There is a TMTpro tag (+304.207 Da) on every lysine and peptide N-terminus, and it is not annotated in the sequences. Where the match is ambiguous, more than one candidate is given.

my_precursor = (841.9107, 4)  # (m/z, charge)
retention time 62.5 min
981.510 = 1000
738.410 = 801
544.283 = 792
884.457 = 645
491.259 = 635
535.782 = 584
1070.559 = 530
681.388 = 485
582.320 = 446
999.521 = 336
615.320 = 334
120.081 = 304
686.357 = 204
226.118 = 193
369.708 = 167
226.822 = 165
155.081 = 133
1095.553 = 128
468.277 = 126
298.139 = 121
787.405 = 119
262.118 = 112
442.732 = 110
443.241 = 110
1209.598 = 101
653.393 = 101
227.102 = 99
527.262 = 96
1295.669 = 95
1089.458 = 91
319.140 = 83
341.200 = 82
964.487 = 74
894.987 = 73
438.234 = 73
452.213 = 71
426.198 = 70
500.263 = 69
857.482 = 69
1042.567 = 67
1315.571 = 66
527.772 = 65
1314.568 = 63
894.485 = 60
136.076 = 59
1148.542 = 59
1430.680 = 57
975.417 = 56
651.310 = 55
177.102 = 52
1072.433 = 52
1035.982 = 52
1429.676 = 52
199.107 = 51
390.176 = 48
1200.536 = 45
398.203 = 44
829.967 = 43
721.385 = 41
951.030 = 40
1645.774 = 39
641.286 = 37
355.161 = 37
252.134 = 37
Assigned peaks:
mz,ion
544.283,y5
615.320,y6
686.357,y7
787.405,y8
884.457,y9
442.732,y9²⁺
981.510,y10
491.259,y10²⁺
1095.553,y11
1209.598,y12
1429.676,y14
468.277,b1
582.320,b2
681.388,b3
738.410,b4
999.521,b6
1070.559,b7
1295.669,b10
527.262,y5-NH3
964.487,y10-NH3
721.385,b4-NH3
653.393,a3
1042.567,a7
155.081,int PG
199.107,int PT
226.118,int APG
227.102,int PE
262.118,int FN
298.139,int APE
319.140,int GFN
355.161,int GAPE
390.176,int GFNA
426.198,int PEAGA
438.234,int PPTAA
452.213,int PGAPE
120.081,Imm-F
136.076,Imm-Y
1430.680,y14 M+1
Potential peptides:
- YNVGFNAPGAPEAGATNGYNNPPTAAPGNTR: very strong, 99%
Elemental formula: C140[13C]7H219N41[15N]2O48
Matched intensity: 80%
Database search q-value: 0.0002
Taxon: Bdellovibrio bacteriovorus
Residues whose order the peaks leave open: F5-N6, P8-A10, P11-N17, G18-Y19, P27-R31

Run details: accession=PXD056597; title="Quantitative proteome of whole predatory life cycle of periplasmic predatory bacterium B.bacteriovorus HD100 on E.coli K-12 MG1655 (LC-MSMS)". Taxonomy: Bdellovibrio bacteriovorus HD100. Sample conditions: strain: HD100 and K-12 MG1655; material: cell pellet; genotype: wild type; medium: Ca/HEPES buffer. Proteolytic enzyme: trypsin. Measured on Orbitrap Fusion Lumos.